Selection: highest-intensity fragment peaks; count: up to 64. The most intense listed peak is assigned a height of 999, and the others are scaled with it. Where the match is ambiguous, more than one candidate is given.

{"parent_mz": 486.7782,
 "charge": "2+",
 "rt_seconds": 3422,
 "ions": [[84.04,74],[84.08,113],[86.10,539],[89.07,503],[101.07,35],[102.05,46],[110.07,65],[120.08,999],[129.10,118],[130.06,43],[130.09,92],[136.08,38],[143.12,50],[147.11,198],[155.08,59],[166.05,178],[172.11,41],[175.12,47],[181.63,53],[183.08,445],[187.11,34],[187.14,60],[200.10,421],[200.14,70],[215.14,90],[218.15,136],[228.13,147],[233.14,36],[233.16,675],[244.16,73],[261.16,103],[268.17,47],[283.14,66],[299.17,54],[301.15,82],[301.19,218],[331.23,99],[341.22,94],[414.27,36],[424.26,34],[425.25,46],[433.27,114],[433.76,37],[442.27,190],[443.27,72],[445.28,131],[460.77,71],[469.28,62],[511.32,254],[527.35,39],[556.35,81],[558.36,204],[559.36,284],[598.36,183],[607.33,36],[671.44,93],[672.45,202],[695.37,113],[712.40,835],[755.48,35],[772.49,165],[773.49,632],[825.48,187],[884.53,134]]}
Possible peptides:
1) FLNSPIGPK (prob. 99%)
Elemental formula: C46H73N11O12; Calculated mass: 971.5440 Da; Share of listed intensity explained: 48%; Bond coverage: 8 of 8; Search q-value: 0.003; Source protein: Mitochondrial pyruvate carrier 1 (MPC1, Q949R9); Organism: Arabidopsis thaliana; Specificity: one end was not made by the enzyme
Annotated peaks: 84.08: imm K-NH3 | 86.10: imm L/I | 120.08: imm F | 129.10: y1-H2O | 130.09: y1-NH3 | 147.11: y1 | 155.08: GP internal | 200.14: LN-CO internal | 228.13: LN internal | 233.16: a2 | 244.16: y2 | 261.16: b2 | 268.17: PIG internal | 301.19: y3 | 414.27: y4 | 511.32: y5 | 598.36: y6 | 695.37: y7-NH3 | 712.40: y7 | 825.48: y8

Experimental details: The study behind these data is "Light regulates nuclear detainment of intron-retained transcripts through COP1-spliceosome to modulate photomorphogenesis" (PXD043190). The sample derives from Arabidopsis thaliana. Sample details: genotype: DCS3 overexpression (HA tag); treatment: immunoprecipitation bait DCS3 (HA tag). Protease used: trypsin. Spectra were acquired by HCD fragmentation; the instrument was Orbitrap Fusion.